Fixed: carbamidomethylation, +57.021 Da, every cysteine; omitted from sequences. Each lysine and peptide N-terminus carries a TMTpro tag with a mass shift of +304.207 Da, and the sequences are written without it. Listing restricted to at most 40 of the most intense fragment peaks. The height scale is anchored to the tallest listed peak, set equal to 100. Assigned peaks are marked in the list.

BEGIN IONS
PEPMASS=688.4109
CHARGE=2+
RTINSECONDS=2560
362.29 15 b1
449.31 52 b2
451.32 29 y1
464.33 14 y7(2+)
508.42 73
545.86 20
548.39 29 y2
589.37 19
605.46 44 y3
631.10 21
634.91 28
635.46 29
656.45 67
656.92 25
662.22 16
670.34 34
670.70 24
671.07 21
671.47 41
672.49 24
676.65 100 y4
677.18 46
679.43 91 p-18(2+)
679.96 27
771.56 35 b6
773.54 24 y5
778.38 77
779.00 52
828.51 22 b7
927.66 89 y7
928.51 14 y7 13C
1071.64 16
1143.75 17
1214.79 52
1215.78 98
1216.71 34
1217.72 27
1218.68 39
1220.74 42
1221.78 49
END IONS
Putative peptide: GSPGPAGPK - 0.99
Modifications: only the fixed ones
Chemical formula: C49[13C]14H104N12[15N]4O17
Monoisotopic mass: 1374.8116 Da
Source protein: Collagen alpha-1(I) chain (COL1A1, P02452)
Organism: Homo sapiens
Measured neutral mass: 1374.807 Da

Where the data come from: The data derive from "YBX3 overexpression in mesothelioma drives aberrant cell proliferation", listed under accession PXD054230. The sample analysed here came from Homo sapiens. Experimental condition: material: cultured cells; extract: OOPS interface (RNA-bound proteins); mixed conditions: mesothelioma patient-derived cell lines 7T, 8T, 13T and healthy primary control cells. The protease here was trypsin. Instrument and fragmentation method: Orbitrap Fusion Lumos, CID. Fragment m/z values are accurate only to about 0.5.